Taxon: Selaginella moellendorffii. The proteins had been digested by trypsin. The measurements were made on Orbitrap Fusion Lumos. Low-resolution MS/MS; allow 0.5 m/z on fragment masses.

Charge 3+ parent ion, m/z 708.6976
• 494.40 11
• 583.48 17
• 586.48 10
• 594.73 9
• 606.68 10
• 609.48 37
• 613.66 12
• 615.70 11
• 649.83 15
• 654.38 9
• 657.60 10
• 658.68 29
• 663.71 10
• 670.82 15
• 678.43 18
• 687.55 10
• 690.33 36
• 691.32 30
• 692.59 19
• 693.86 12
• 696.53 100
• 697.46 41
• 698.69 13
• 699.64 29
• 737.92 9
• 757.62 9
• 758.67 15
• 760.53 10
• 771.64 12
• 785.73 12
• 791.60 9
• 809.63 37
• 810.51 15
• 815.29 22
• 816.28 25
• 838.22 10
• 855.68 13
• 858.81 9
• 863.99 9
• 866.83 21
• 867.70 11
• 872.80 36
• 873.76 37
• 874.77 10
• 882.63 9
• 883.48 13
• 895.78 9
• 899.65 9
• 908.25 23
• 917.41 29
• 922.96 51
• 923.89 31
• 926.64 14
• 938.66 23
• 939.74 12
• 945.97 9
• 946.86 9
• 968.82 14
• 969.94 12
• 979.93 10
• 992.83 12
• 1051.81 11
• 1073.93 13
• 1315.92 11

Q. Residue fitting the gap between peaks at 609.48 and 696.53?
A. The spacing of 87.05 matches serine (S), whose residue mass is 87.03.

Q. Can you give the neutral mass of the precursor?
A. Neutral mass = 3 × (m/z − 1.00728) = 2123.071 Da.

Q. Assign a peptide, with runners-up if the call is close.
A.
1. YKPLFNYFLELSDTAFR | secure, 99%

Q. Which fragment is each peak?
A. 696.53: y6, 697.46: y6 M+1, 809.63: y7, 609.48: y5, 917.41: y15++, 658.68: b10++, 816.28: b13++, 938.66: y8, 866.83: b14++, 758.67: b12++, 810.51: y7 M+1, 926.64: b7, 939.74: y8 M+1, 1315.92: b10, 494.40: y4, 1051.81: y9, 791.60: y7-H2O

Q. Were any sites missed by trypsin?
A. None present.

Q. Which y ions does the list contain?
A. y4, y5, y6, y7, y8, y9 and y15.